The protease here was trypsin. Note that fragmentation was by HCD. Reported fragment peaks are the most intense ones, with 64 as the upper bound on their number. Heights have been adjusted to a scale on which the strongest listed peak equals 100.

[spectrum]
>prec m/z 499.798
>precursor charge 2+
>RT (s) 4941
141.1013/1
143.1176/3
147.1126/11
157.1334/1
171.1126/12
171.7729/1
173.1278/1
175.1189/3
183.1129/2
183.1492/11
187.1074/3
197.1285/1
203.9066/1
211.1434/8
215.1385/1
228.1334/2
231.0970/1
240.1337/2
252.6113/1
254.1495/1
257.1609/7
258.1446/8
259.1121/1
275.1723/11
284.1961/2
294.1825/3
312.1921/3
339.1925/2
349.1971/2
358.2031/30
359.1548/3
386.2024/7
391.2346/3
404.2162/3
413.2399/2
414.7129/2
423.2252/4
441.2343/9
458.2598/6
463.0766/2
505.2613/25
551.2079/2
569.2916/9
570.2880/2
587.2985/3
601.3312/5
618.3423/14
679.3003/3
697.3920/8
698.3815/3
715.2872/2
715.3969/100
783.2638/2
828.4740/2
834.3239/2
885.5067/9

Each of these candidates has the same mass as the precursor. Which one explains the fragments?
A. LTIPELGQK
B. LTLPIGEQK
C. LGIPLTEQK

Answer: C (LGIPLTEQK).

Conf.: firm
What each peak is: a2+ 143.1176, y1+ 147.1126, b2+ 171.1126, internal IP-CO 183.1492, internal LT-H2O 197.1285, internal IP 211.1434, internal LT 215.1385, internal TE 231.0970, y2-H2O+ 257.1609, y2-NH3+ 258.1446, y2+ 275.1723, b3+ 284.1961, internal PLT-H2O 294.1825, internal PLT 312.1921, y6-H2O++ 349.1971, y6++ 358.2031, internal TEQ 359.1548, y3-H2O+ 386.2024, y3+ 404.2162, internal PLTE 441.2343, y4+ 505.2613, internal PLTEQ 569.2916, y5+ 618.3423, y6-H2O+ 697.3920, y6+ 715.3969, y7+ 828.4740, y8+ 885.5067